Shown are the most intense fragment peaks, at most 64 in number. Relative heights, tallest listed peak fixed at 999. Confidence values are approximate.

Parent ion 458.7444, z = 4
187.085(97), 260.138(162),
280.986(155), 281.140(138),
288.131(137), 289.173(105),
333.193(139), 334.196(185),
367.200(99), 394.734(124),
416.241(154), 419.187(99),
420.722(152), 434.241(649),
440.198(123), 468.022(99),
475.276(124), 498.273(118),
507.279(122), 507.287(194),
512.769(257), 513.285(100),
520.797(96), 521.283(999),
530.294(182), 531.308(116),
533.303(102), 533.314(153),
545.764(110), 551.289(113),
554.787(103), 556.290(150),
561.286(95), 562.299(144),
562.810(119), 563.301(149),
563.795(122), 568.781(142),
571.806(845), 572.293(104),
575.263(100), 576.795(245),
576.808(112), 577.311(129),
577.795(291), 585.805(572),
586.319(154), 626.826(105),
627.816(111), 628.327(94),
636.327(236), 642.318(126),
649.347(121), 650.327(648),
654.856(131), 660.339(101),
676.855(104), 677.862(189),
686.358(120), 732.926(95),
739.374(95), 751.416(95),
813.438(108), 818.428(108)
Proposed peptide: FQRELRPNEEVTWK, 99%
PTMs: none; Theoretical neutral mass: 1830.9377 Da; Precursor error: +5.9 ppm; Matched intensity: 35%; Backbone bonds with an ion: 7 of 13; From protein: NADH dehydrogenase [ubiquinone] 1 beta subcomplex subunit 1 (Ndufb1, P0DN34); Position in protein: 44-57; Observed mass: 1830.948 Da; Order not shown by the fragments: Q2-E4, L5-N8, W13-K14
Labelled peaks:
b(4)^2+	281.140
y(2)	333.193
y(3)	434.241
b(8)-17^2+	512.769
b(8)^2+	521.283
y(4)	533.303
b(4)	561.286
y(13)^3+	562.299
b(9)-18^2+	576.795
b(9)^2+	585.805
b(10)^2+	650.327
b(6)-17	813.438

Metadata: organism=Mus musculus. Sample conditions: material: pancreas; extract: endogenous peptide extract. The samples were not digested with a protease. MS used: timsTOF HT.